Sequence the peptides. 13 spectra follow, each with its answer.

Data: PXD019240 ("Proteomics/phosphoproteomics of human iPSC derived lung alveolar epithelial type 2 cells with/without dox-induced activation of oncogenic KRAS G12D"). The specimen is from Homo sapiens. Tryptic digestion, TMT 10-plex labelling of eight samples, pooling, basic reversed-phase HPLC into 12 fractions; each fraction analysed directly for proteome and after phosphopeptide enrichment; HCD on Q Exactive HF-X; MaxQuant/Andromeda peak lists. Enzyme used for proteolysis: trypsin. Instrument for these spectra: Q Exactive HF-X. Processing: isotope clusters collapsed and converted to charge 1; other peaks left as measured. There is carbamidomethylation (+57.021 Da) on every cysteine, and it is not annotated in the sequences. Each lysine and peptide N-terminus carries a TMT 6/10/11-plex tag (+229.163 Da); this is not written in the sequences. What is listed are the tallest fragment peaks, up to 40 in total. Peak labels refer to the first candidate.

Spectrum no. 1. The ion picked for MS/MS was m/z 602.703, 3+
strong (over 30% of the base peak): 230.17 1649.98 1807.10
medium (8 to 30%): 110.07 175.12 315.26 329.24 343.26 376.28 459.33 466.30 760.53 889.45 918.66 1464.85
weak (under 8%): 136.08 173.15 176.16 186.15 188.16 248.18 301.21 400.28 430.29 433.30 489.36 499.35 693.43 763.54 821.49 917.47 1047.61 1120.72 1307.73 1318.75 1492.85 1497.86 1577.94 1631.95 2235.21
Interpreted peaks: 376.28 y_1+, 489.36 y_2+, 459.33 y_4++, 343.26 b_1+, 430.29 b_2+, 889.45 b_6+, 315.26 a_1+, 230.17 whole tag
Peptide: ISEQSDAKLK
Reliability: 0.90
Also possible: none found

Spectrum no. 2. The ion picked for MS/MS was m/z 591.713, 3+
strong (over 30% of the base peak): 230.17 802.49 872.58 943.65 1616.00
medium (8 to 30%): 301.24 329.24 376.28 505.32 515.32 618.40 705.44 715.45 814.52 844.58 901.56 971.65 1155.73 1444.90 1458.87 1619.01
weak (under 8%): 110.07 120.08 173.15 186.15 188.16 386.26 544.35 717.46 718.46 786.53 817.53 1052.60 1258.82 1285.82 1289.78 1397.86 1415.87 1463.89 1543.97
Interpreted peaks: 376.28 y_1+, 505.32 y_2+, 618.40 y_3+, 705.44 y_4+, 802.49 y_5+, 901.56 y_6+, 1258.82 y_7+, 1444.90 y_8+, 329.24 b_1+, 515.32 b_2+, 872.58 b_3+, 971.65 b_4+, 1155.73 b_6+, 1397.86 b_8+, 301.24 a_1+, 844.58 a_3+, 943.65 a_4+, 544.35 WK internal, 230.17 whole tag
Peptide: VWKVPSLEK
Reliability: 0.99
Also possible: none found

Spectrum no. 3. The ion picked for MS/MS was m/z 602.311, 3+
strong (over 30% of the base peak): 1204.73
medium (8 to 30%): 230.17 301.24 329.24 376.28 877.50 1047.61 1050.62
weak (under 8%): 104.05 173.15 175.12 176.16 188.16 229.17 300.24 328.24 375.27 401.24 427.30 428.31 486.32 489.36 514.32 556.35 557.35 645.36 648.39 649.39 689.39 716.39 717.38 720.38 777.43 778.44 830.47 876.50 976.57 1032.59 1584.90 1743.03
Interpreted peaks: 175.12 y_1+, 401.24 b_2+, 514.32 b_3+, 645.36 b_4+, 486.32 a_3+, 104.05 Imm-M, 230.17 whole tag
Peptide: GNLMAAGQNLQSSER
Reliability: 0.90
Also possible: none found

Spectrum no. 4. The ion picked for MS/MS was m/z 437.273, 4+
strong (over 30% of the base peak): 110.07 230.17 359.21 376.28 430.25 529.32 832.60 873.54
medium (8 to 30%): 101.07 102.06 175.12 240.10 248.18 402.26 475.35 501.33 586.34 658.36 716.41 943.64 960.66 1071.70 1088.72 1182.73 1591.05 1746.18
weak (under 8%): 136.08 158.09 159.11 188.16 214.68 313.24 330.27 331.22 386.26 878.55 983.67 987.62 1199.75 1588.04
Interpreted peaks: 376.28 y_1+, 475.35 y_2+, 832.60 y_3+, 960.66 y_4+, 1088.72 y_5+, 359.21 b_1+, 430.25 b_2+, 529.32 b_3+, 658.36 b_4+, 943.64 y_4-NH3+, 1071.70 y_5-NH3+, 1199.75 y_6-H2O+, 331.22 a_1+, 402.26 a_2+, 501.33 a_3+, 873.54 precursor++, 101.07 Imm-Q, 102.06 Imm-E, 230.17 whole tag
Peptide: EAVEQQKVK
Reliability: 0.99
Also possible: none found

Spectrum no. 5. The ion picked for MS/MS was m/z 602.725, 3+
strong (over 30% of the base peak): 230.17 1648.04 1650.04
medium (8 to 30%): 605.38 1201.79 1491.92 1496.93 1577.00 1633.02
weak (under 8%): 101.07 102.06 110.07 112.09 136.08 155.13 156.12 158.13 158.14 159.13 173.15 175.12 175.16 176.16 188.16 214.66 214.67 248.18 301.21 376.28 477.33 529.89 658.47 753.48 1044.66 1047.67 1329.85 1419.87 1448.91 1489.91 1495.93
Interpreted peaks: 376.28 y_1+, 477.33 y_2+, 605.38 y_3+, 753.48 y_7++, 301.21 b_1+, 658.47 b_2+, 1201.79 b_5+, 1329.85 b_6+, 101.07 Imm-Q, 230.17 whole tag
Peptide: AKAKDQTK
Reliability: 0.90
Also possible: none found

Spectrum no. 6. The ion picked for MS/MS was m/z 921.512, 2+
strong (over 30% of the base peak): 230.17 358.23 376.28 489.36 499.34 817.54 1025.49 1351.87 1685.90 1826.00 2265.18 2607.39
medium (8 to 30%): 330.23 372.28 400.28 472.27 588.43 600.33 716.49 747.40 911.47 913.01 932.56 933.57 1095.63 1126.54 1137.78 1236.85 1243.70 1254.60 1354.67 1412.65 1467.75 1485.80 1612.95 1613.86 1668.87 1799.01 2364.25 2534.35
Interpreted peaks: 376.28 y_1+, 489.36 y_2+, 588.43 y_3+, 716.49 y_4+, 817.54 y_5+, 932.56 y_6+, 1095.63 y_7+, 358.23 b_1+, 472.27 b_2+, 600.33 b_3+, 747.40 b_4+, 1025.49 b_6+, 1126.54 b_7+, 1254.60 b_8+, 330.23 a_1+, 230.17 whole tag, 933.57 y_6+ iso1
Peptide: QNQFYDTQVIK
Reliability: 0.99
Also possible: none found

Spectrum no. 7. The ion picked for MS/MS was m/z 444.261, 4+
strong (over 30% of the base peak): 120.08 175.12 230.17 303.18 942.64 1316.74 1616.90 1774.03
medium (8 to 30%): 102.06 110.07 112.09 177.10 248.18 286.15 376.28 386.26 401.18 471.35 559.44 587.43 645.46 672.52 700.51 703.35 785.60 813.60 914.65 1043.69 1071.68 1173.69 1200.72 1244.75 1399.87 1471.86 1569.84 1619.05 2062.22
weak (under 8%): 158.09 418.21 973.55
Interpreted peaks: 175.12 y_1+, 303.18 y_2+, 418.21 y_3+, 703.35 y_5+, 587.43 b_1+, 700.51 b_2+, 813.60 b_3+, 942.64 b_4+, 1071.68 b_5+, 1200.72 b_6+, 1471.86 b_8+, 158.09 y_1-NH3+, 286.15 y_2-NH3+, 401.18 y_3-NH3+, 559.44 a_1+, 672.52 a_2+, 785.60 a_3+, 914.65 a_4+, 1043.69 a_5+, 1774.03 precursor+, 102.06 Imm-E, 112.09 Imm-R-NH3, 230.17 whole tag
Peptide: KLLEEERDQR
Reliability: 0.99
Also possible: none found

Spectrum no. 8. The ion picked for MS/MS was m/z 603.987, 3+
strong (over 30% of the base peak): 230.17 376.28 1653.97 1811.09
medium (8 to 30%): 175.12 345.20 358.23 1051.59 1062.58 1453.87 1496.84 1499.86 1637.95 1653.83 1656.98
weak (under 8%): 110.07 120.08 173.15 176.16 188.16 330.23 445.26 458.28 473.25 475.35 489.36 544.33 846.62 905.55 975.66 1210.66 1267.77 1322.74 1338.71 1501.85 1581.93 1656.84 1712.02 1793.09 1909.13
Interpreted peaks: 175.12 y_1+, 473.25 y_4+, 1062.58 b_4+, 905.55 a_3+, 120.08 Imm-F, 230.17 whole tag
Peptide: KCWEFQPSNR
Reliability: 0.90
Also possible: none found

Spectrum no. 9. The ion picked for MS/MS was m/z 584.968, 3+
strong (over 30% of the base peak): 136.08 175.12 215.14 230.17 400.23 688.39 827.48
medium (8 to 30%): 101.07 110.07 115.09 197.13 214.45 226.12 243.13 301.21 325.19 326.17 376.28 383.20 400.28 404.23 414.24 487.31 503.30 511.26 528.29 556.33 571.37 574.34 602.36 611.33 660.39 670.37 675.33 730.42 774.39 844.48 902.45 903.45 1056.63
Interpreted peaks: 175.12 y_1+, 400.23 y_4+, 528.29 y_5+, 675.33 y_6+, 301.21 b_1+, 400.28 b_2+, 487.31 b_3+, 574.34 b_4+, 688.39 b_5+, 844.48 b_7+, 383.20 y_4-NH3+, 511.26 y_5-NH3+, 611.33 y_6-CH4SO+, 774.39 y_7-CH4SO+, 902.45 y_9-CH4SO+, 556.33 b_4-H2O+, 670.37 b_5-H2O+, 660.39 a_5+, 226.12 QP internal, 101.07 Imm-Q, 136.08 Imm-Y, 230.17 whole tag
Peptide: AVSSNVGAYM[Oxidation]QPGAR
Reliability: 0.99
Also possible: none found

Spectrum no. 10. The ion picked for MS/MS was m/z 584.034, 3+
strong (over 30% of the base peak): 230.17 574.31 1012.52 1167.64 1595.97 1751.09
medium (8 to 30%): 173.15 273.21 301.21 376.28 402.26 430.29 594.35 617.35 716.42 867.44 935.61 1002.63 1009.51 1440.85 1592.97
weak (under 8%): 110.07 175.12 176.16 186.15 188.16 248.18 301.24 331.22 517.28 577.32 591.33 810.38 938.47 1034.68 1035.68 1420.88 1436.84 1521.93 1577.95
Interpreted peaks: 376.28 y_1+, 935.61 y_4+, 1034.68 y_5+, 331.22 b_1+, 617.35 b_4+, 716.42 b_5+, 230.17 whole tag, 1035.68 y_5+ iso1
Peptide: TTGQVVAMKK
Reliability: 0.90
Also possible: none found

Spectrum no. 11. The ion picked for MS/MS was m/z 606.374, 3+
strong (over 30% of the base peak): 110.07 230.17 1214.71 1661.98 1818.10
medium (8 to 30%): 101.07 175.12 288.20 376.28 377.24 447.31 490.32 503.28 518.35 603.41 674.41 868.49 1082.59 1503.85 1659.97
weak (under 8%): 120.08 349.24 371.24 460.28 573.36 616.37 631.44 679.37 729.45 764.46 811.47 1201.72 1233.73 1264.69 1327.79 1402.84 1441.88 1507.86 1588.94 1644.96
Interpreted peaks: 175.12 y_1+, 371.24 y_3+, 1214.71 y_9+, 1327.79 y_10+, 377.24 b_1+, 490.32 b_2+, 603.41 b_3+, 349.24 a_1+, 101.07 Imm-Q, 120.08 Imm-F, 230.17 whole tag
Peptide: FLLPSQSSKPVR
Reliability: 0.90
Also possible: none found

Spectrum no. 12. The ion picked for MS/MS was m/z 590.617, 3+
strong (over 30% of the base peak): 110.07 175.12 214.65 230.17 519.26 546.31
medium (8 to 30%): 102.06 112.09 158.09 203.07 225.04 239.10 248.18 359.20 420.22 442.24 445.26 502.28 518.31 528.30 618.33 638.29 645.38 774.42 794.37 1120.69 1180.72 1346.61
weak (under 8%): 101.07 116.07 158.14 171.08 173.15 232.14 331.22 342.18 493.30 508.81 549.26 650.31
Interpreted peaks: 175.12 y_1+, 232.14 y_2+, 420.22 y_4+, 549.26 y_5+, 650.31 y_6+, 794.37 y_8+, 331.22 b_1+, 445.26 b_3+, 546.31 b_4+, 645.38 b_5+, 774.42 b_6+, 158.09 y_1-NH3+, 528.30 b_4-H2O+, 518.31 a_4+, 102.06 Imm-E, 112.09 Imm-R-NH3, 230.17 whole tag
Peptide: TGGTVESDGSTESTGR
Reliability: 0.99
Also possible: none found

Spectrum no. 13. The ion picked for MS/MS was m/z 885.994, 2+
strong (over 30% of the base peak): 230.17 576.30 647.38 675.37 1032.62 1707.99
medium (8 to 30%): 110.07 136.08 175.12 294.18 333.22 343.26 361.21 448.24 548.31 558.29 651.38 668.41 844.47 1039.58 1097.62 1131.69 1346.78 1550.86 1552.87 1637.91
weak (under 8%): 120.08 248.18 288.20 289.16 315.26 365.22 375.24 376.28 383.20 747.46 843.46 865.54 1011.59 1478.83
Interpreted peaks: 175.12 y_1+, 288.20 y_2+, 375.24 y_3+, 361.21 b_1+, 448.24 b_2+, 576.30 b_3+, 675.37 b_4+, 843.46 b_6+, 1039.58 b_8+, 668.41 y_6-CH4SO+, 1032.62 y_10-CH4SO+, 1131.69 y_11-CH4SO+, 1346.78 y_13-CH4SO+, 558.29 b_3-H2O+, 333.22 a_1+, 548.31 a_3+, 647.38 a_4+, 1011.59 a_8+, 294.18 PVP internal, 365.22 VPAP internal, 230.17 whole tag, 844.47 b_6+ iso1
Peptide: MSQVPAPVPLM[Oxidation]SLR
Reliability: 0.99
Also possible: none found